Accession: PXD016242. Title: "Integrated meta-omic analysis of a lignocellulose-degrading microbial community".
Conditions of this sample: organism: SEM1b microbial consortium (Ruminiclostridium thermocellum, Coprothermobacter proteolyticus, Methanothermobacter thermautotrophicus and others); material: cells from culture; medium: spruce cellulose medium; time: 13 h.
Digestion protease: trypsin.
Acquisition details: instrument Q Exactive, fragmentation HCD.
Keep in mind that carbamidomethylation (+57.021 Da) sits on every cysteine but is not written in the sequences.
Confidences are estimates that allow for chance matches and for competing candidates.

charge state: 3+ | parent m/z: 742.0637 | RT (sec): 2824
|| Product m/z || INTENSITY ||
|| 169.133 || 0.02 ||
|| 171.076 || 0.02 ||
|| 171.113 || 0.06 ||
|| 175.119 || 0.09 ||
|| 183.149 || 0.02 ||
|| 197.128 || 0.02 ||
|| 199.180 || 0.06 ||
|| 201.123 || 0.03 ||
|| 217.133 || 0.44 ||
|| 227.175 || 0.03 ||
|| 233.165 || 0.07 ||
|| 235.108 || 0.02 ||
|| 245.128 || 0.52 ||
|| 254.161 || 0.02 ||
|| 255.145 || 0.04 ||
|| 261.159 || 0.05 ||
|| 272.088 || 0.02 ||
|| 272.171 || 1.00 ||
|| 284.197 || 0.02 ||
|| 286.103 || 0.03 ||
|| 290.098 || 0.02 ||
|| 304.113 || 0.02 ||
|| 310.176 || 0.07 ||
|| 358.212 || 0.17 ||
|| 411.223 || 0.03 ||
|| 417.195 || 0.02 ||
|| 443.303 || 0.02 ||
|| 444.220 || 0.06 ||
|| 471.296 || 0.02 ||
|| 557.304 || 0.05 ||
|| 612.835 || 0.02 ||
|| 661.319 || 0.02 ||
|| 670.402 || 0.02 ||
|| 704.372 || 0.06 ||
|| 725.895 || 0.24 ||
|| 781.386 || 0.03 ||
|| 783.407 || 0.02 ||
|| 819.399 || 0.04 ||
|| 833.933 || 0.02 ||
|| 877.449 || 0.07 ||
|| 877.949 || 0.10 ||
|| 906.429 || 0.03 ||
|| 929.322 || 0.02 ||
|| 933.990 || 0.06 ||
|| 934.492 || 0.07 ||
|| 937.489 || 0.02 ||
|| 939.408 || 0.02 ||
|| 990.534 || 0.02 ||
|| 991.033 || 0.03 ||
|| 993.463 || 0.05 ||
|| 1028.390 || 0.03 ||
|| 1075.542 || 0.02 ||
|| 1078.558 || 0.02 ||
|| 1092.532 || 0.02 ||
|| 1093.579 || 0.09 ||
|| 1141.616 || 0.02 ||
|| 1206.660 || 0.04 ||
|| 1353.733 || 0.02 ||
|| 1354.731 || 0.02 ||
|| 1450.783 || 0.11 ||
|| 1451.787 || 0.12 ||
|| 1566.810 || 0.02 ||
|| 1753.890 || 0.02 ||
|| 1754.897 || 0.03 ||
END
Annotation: 310.176 y2; 411.223 y3; 781.386 y6; 937.489 y7; 1093.579 y9; 1206.660 y10; 1353.733 y11; 1450.783 y12; 725.895 y12++; 783.407 y13++; 833.933 y14++; 1753.890 y15; 877.449 y15++; 933.990 y16++; 990.534 y17++; 245.128 b2; 358.212 b3; 471.296 b4; 217.133 a2; 443.303 a4; 171.113 int. LG; 199.180 int. II-CO; 201.123 int. IS; 227.175 int. II; 233.165 int. FI-CO; 254.161 int. RP; 261.159 int. FI; 286.103 int. STD-H2O; 304.113 int. STD; 417.195 int. ISTD; 670.402 int. PFLGVR; 877.949 y15++ iso1; 934.492 y16++ iso1; 991.033 y17++ iso1; 1354.731 y11 iso1; 1451.787 y12 iso1; 1754.897 y15 iso1
Suggested sequence: PFIISTDPFLGVRPSWTYK
Assignment confidence: 99%
Mods: none | Formula: C108H158N24O27 | Precursor mass error: -1.6 ppm | Observed mass: 2223.169 Da